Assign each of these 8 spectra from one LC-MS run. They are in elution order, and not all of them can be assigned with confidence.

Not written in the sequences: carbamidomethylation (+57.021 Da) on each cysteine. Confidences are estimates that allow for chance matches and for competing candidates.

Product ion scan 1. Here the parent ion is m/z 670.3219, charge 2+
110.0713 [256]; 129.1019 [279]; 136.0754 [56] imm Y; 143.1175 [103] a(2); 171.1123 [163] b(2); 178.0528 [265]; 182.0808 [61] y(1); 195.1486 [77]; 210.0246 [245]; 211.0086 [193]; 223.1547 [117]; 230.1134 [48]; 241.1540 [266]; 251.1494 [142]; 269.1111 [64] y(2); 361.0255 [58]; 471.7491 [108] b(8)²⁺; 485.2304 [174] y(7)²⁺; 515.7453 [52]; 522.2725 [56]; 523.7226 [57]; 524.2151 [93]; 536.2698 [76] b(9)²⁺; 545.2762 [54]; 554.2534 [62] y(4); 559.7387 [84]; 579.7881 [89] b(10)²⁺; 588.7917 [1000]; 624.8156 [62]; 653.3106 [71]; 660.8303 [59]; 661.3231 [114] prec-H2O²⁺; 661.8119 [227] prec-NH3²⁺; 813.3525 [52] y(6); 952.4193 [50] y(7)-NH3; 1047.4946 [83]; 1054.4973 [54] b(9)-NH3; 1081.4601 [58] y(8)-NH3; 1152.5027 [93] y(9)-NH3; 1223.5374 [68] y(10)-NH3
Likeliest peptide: VAAERCVRESY
Estimated confidence: confident, 99%
Not ruled out: n/a
Chemical formula: C55H90N18O19S
Calculated mass: 1338.6350 Da
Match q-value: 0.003

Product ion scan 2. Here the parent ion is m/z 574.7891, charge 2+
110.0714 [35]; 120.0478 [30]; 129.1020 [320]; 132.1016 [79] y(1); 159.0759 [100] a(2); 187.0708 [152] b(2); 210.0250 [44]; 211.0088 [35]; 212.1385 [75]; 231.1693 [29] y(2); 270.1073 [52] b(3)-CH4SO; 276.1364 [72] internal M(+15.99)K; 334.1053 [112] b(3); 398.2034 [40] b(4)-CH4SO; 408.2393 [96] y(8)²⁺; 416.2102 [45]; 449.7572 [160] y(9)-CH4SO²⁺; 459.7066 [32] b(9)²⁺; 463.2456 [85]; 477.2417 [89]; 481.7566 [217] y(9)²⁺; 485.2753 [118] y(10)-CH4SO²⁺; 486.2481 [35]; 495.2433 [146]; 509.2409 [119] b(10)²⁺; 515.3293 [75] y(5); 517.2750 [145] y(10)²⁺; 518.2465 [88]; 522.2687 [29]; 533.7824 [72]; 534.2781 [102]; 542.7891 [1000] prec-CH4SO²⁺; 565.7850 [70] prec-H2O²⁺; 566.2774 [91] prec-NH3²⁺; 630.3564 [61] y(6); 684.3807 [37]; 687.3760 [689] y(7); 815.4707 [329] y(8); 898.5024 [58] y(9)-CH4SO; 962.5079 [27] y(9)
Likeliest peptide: DAM(+15.99)KGDRAGVL
Estimated confidence: confident, 99%
Not ruled out: n/a
Chemical formula: C46H81N15O17S
Calculated mass: 1147.5656 Da
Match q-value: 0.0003

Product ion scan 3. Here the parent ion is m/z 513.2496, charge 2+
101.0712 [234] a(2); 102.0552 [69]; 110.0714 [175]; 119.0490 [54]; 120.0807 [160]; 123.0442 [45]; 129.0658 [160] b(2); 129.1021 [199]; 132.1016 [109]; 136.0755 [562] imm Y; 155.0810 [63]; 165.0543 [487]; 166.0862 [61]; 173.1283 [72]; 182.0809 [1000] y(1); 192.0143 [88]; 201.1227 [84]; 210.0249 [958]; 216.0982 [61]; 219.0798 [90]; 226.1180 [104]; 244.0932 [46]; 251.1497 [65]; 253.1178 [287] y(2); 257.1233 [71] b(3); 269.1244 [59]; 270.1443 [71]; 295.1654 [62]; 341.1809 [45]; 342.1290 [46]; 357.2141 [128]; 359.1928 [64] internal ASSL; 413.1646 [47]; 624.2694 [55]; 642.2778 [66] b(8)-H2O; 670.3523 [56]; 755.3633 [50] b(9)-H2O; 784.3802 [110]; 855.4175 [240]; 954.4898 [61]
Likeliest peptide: GAQSAASSLAY
Estimated confidence: probable, 90%
Not ruled out: n/a
Chemical formula: C43H68N12O17
Calculated mass: 1024.4825 Da
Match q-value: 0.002

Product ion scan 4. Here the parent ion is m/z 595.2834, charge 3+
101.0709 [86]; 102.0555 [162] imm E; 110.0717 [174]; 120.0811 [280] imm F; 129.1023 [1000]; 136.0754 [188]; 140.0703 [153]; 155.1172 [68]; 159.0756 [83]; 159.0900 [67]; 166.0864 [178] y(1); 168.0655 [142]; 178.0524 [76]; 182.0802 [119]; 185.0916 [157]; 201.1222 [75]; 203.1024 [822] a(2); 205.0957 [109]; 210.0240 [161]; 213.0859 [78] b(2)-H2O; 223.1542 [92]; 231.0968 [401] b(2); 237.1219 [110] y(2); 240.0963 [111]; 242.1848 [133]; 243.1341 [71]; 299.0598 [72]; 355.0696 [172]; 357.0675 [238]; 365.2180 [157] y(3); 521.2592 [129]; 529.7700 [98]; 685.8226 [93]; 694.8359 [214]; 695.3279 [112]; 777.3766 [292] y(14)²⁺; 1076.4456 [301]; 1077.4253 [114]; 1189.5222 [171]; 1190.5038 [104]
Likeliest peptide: TESEDRTASAEEIKAF
Estimated confidence: probable, 90%
Not ruled out: n/a
Chemical formula: C74H118N20O31
Calculated mass: 1782.8272 Da
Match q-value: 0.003

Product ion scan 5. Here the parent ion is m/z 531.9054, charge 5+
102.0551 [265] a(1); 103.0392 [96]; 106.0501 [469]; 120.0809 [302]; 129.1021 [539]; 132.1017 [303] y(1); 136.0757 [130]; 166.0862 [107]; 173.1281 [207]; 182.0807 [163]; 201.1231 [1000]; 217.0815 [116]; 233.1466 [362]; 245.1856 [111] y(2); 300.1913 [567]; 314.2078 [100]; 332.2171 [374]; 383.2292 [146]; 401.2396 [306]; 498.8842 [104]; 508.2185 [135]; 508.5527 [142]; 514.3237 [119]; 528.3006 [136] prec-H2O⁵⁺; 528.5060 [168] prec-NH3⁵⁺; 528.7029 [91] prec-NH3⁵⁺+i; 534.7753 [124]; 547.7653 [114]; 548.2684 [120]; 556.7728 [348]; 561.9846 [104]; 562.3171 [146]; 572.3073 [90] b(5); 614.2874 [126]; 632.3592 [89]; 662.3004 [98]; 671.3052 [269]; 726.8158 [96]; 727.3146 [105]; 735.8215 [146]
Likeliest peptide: ERSKAIEKNLKEDGISAAKDVKLL
Estimated confidence: possible, 60%
Not ruled out: n/a

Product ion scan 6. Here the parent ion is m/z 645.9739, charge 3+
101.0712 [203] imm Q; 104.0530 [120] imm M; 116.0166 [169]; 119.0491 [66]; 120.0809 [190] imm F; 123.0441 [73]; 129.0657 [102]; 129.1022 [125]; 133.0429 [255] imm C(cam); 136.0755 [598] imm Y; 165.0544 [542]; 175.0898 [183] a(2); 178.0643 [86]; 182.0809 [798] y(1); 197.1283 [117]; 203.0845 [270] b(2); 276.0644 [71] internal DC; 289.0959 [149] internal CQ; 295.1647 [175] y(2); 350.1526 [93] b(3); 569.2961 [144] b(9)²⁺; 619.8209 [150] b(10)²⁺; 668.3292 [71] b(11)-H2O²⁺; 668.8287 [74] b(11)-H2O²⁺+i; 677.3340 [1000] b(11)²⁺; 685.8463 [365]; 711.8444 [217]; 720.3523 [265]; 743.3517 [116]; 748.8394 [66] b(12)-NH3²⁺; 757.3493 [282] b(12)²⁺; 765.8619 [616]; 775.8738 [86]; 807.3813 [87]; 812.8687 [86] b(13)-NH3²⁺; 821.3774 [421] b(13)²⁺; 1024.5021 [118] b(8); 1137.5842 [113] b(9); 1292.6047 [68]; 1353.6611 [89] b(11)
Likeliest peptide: MAFKDRFQLTDCQIY
Estimated confidence: confident, 99%
Not ruled out: n/a
Chemical formula: C86H130N22O25S2
Calculated mass: 1934.9019 Da
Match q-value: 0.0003

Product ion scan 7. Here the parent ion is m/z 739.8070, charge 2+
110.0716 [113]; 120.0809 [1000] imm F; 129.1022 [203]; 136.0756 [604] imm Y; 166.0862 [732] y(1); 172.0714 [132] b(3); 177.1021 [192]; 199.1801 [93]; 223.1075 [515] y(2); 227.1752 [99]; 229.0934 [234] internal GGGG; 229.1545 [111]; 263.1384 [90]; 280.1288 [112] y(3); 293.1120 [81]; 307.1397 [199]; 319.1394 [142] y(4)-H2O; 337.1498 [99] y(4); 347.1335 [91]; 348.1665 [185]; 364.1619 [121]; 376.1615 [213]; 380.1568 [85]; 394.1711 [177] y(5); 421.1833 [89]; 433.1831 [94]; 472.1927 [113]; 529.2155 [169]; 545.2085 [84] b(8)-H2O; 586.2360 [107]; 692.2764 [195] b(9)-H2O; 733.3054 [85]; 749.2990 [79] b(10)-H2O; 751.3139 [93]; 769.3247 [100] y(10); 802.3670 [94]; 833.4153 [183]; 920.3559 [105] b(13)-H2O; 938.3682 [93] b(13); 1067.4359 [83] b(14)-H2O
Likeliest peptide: GGGYGGGGFGGGGFGGGGF
Estimated confidence: probable, 90%
Not ruled out: n/a
Chemical formula: C66H83N19O21
Calculated mass: 1477.6011 Da
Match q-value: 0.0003

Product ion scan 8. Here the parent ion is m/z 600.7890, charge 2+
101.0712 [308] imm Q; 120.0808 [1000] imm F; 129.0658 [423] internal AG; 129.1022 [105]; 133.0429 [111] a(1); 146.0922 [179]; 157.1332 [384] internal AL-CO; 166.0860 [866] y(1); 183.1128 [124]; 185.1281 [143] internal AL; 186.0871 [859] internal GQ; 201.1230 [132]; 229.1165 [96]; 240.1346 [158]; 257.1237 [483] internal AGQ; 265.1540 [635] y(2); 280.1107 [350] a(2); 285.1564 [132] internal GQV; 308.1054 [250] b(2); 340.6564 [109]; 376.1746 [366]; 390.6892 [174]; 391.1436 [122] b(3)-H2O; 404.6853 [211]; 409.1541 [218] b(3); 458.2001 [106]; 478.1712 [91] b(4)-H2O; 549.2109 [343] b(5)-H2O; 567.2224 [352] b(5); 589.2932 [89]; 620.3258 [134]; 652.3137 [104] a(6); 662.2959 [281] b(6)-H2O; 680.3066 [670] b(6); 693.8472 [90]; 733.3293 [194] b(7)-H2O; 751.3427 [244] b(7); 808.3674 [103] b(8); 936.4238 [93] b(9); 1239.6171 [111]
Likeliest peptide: CFTSALAGQVF
Estimated confidence: confident, 99%
Not ruled out: n/a
Chemical formula: C54H81N13O16S
Calculated mass: 1199.5645 Da
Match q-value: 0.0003

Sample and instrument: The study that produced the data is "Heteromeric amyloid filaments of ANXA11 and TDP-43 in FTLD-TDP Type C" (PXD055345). Organism: Homo sapiens. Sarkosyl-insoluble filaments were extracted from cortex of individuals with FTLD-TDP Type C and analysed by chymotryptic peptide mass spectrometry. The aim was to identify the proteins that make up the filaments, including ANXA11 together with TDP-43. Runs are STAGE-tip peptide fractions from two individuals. Sarkosyl-insoluble filaments, HFIP disassembly, urea, reduction/alkylation, chymotrypsin digestion, STAGE-tip fractionation (5-60% MeCN), nanoLC C18, Q Exactive Plus, DDA top15. Sample details: material: prefrontal cortex, sarkosyl-insoluble filament extract; clinical group: FTLD-TDP type C; extract: sarkosyl-insoluble, chymotrypsin digest; fraction: 1. The digestion used chymotrypsin. Instrument: Q Exactive Plus, HCD.